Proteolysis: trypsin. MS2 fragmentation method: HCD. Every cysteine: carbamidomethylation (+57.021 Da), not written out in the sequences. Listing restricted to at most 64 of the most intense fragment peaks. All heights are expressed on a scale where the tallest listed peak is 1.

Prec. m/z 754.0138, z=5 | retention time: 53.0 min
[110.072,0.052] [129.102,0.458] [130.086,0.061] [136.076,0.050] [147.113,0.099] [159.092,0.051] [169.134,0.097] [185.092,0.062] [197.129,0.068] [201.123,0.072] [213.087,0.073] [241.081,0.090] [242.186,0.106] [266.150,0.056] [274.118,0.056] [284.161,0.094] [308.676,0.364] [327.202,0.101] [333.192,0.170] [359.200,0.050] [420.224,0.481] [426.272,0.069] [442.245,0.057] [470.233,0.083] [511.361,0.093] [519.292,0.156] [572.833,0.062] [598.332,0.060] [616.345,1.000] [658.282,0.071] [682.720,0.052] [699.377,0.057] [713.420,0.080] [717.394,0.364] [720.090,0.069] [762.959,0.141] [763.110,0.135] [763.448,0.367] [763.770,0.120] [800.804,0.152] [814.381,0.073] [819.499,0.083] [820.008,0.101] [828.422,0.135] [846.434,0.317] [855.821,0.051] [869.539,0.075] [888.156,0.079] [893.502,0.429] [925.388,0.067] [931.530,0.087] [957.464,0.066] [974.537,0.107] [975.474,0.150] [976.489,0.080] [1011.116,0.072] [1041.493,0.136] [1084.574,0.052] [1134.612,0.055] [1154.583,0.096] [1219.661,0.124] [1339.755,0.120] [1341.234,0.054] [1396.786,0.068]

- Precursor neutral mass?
  3765.033 Da, i.e. (m/z − 1.00728) × 5.

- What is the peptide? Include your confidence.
  LKGLVSIKDKSQQVIVQGVHELYDLEETPVSWK
Chance of being right: 99%

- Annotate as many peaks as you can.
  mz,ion
110.072,imm H
129.102,y1-H2O
130.086,y1-NH3
136.076,imm Y
147.113,y1
159.092,imm W
169.134,int. PV-CO
197.129,int. PV
201.123,int. SI
242.186,b2
266.150,int. PVS-H2O
274.118,int. SW
284.161,int. PVS
308.676,y5++
333.192,y2
359.200,y6++
420.224,y3
511.361,b5
519.292,y4
598.332,y5-H2O
616.345,y5
699.377,y6-H2O
713.420,b13++
717.394,y6
720.090,b20+++
762.959,b14++
763.110,b21+++
800.804,b22+++
819.499,b15++
820.008,b15++ isotope
828.422,y7-H2O
846.434,y7
893.502,b24+++
957.464,y8-H2O
975.474,y8
976.489,y25+++
1011.116,b19++
1339.755,b24++

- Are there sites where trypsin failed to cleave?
  n = 3; after K2, K8 and K10.

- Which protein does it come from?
  Zinc-regulated GTPase metalloprotein activator 1E (ZNG1E, Q5RIA9), residues 316 to 348; it is shared, with other genes numbering 3.

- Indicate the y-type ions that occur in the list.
  y1, y2, y3, y4, y5, y6, y7, y8 and y25.